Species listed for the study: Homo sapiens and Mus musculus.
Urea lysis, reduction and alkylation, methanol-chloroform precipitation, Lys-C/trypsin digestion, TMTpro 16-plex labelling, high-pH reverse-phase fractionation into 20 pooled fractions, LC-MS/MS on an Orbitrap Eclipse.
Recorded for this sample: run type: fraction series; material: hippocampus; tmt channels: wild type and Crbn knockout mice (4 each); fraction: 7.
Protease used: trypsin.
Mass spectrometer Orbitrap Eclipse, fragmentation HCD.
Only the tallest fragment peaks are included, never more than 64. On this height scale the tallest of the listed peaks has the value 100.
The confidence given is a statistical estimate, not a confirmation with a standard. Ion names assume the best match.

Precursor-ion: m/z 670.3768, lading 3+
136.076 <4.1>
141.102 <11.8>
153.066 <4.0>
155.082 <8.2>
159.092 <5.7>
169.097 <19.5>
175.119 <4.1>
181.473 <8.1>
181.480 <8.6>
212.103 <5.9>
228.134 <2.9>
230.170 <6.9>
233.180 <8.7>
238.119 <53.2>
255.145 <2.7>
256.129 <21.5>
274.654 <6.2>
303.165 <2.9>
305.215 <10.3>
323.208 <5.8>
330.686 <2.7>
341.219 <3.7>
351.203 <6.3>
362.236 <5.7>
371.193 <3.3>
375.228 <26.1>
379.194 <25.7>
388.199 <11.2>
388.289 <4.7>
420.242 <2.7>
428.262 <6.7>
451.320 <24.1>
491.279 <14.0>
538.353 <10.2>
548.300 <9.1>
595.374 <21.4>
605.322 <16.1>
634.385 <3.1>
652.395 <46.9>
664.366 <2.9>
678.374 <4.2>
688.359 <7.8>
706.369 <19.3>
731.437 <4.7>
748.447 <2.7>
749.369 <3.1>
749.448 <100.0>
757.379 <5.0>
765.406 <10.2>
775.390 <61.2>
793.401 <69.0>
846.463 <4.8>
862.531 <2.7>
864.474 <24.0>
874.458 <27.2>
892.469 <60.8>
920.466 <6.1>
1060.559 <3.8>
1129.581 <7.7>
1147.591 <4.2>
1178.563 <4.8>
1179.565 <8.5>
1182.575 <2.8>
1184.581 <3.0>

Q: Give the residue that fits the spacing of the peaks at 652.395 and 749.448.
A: The observed gap, 97.053, agrees with the residue mass of proline (P), 97.053.

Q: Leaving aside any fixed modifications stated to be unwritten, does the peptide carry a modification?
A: Yes, as follows: a TMTpro tag on the N-terminus and a TMTpro tag on K16.

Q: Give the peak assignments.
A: 451.32 [y1]; 538.35 [y2]; 595.37 [y3]; 652.40 [y4]; 749.45 [y5]; 375.23 [y5++]; 862.53 [y6]; 362.24 [b1]; 491.28 [b2]; 548.30 [b3]; 605.32 [b4]; 706.37 [b5]; 793.40 [b6]; 892.47 [b7]; 1060.56 [b9]; 1147.59 [b10]; 634.39 [y4-H2O]; 731.44 [y5-H2O]; 688.36 [b5-H2O]; 775.39 [b6-H2O]; 874.46 [b7-H2O]; 1129.58 [b10-H2O]; 678.37 [a5]; 765.41 [a6]; 864.47 [a7]; 141.10 [int. PA-CO]; 155.08 [int. PG]; 169.10 [int. PA]; 212.10 [int. PGG]; 238.12 [int. PAS-H2O]; 256.13 [int. PAS]; 305.22 [whole tag]

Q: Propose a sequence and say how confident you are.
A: (+304.21)-GEGGTSVPASLPGGSK(+304.21) - 99%

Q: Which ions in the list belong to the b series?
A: b1, b2, b3, b4, b5, b6, b7, b9 and b10.